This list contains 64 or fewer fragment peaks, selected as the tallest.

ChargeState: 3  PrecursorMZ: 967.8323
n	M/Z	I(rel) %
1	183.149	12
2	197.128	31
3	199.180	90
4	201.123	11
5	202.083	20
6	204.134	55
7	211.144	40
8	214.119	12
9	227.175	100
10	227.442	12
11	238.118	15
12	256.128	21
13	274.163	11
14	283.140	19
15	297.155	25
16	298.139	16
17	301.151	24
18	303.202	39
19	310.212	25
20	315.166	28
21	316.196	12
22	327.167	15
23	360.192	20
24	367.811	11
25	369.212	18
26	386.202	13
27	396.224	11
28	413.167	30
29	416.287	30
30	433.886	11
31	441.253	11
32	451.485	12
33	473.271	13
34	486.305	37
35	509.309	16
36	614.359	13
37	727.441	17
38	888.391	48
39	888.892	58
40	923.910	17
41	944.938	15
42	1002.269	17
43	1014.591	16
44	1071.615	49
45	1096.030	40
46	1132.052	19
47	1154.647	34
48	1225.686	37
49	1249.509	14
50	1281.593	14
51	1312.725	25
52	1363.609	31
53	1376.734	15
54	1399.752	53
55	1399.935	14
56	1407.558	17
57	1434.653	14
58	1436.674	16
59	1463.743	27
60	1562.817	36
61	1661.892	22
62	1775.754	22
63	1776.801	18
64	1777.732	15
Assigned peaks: 204.134 [y2], 303.202 [y3], 416.287 [y4], 1096.030 [y21++], 227.175 [b2], 509.309 [b5-H2O], 199.180 [a2], 238.118 [int. PGT-H2O], 256.128 [int. PGT], 283.140 [int. VNS-H2O], 297.155 [int. NSI-H2O], 298.139 [int. PEA], 301.151 [int. VNS], 315.166 [int. NSI], 327.167 [int. APGT], 369.212 [int. SIAP], 386.202 [int. NSIA], 413.167 [int. PEAD]
Peptide candidates:
* ILVNSIAPGTISAYSGRDEEPEADLVGK, 0.60
Probably mixed in: IPVYSSAM[+15.9949]GSVTLQPTLR, 2+, precursor 968.51. Ions: 211.144 [b2], 310.212 [b3], 486.305 [y4], 614.359 [y5], 727.441 [y6], 1014.591 [y9], 1071.615 [y10], 1463.743 [y14]

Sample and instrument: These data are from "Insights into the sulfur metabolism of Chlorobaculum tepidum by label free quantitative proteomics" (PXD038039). Organism of origin: Chlorobaculum tepidum TLS. Sample conditions: material: whole cell lysate; time: 20 hours post incubation. Proteins were proteolysed with trypsin. Spectra were acquired by HCD fragmentation.